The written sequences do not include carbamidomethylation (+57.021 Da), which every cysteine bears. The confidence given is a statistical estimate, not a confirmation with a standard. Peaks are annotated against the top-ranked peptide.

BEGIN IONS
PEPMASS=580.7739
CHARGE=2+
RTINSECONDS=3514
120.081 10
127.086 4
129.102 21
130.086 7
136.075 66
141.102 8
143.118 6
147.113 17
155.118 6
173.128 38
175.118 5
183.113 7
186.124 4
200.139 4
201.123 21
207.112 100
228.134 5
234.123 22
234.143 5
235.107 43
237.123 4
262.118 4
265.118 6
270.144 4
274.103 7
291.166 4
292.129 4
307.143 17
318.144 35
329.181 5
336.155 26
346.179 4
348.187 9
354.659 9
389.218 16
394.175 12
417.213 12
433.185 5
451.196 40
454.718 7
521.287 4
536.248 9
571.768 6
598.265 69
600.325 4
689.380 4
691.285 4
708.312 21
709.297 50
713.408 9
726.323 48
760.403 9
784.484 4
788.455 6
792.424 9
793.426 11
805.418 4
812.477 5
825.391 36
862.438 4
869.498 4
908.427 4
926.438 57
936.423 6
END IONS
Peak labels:
m/z 147.113: y1 +K
m/z 307.143: y2 +C
m/z 394.175: y3 +S
m/z 451.196: y4 +G
m/z 598.265: y5 +F
m/z 726.323: y6 +Q
m/z 825.391: y7 +V
m/z 926.438: y8 +T
m/z 235.107: b2 +AY
m/z 336.155: b3 +T
m/z 129.102: y1-H2O
m/z 130.086: y1-NH3
m/z 433.185: y4-H2O
m/z 708.312: y6-H2O
m/z 709.297: y6-NH3
m/z 354.659: y6-H2O²⁺
m/z 908.427: y8-H2O
m/z 454.718: y8-H2O²⁺
m/z 536.248: y9-H2O²⁺
m/z 318.144: b3-H2O
m/z 417.213: b4-H2O
m/z 207.112: a2
m/z 571.768: precursor-H2O²⁺
m/z 173.128: internal TV-CO
m/z 183.113: internal TV-H2O
m/z 200.139: internal VQ-CO
m/z 201.123: internal TV
m/z 228.134: internal VQ
m/z 237.123: internal YT-CO
m/z 265.118: internal YT
m/z 292.129: internal FGS
m/z 329.181: internal TVQ
m/z 120.081: F immonium
m/z 136.075: Y immonium
Matches:
  AYTVQFGSCK - 99%
Mods: only the fixed ones | Chemical formula: C51H77N13O16S | Error: +0.0 ppm | Explained intensity: 81% | Precursor neutral mass: 1159.533 Da

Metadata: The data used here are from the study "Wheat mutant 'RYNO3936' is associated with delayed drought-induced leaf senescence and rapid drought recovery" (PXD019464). The origin of the sample is Triticum aestivum. Wheat mutant RYNO3936 and its wild-type parent Tugela DN were subjected to water deficit stress and re-watering. Leaf proteomes were compared over time (day 0, 7, 14, 21) by iTRAQ LC-MS. The sample: material: leaf. The proteins were cleaved with trypsin. Spectra from Orbitrap Fusion.